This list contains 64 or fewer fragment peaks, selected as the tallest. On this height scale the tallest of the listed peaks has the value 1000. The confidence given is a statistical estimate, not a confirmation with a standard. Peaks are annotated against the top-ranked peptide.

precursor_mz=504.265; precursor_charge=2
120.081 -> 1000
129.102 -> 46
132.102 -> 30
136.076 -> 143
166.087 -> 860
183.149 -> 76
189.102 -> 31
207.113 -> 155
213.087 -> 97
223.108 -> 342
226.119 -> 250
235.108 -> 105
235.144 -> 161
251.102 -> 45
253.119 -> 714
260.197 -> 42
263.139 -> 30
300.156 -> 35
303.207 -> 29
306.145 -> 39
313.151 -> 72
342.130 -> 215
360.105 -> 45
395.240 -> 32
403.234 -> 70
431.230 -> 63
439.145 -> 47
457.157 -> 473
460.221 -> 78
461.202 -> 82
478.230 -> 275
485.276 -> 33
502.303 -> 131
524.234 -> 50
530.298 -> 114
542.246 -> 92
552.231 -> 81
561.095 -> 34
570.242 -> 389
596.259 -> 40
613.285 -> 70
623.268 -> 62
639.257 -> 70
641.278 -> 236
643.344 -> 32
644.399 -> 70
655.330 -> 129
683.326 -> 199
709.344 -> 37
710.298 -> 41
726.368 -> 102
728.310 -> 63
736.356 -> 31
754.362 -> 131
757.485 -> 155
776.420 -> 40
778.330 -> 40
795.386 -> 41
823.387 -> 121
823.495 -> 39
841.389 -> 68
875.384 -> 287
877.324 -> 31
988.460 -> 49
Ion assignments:
166.087  y1
253.119  y2
478.230  y4
263.139  b2
530.298  b5
235.108  y2-H2O
460.221  y4-H2O
461.202  y4-NH3
235.144  a2
502.303  a5
226.119  PQ internal
313.151  PQS internal
431.230  YGPL internal
120.081  imm(F)
136.076  imm(Y)
Top candidate: VYGPLPQSF, 99%
Formula: C49H70N10O13
Bonds covered: 4 of 8
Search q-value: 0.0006
Protein: Cytochrome c oxidase subunit 4 isoform 1, mitochondrial (COX4I1, P13073)
Taxon: Homo sapiens

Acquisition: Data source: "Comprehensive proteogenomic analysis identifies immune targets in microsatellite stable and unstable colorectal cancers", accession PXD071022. The sample originates from Homo sapiens. Conditions of this sample: material: primary tumor tissue (large intestine); clinical group: colorectal adenocarcinoma; extract: HLA class I peptides (W6/32 immunoprecipitation). No protease digestion was performed before the peptides were measured. Instrument of acquisition: Orbitrap Ascend.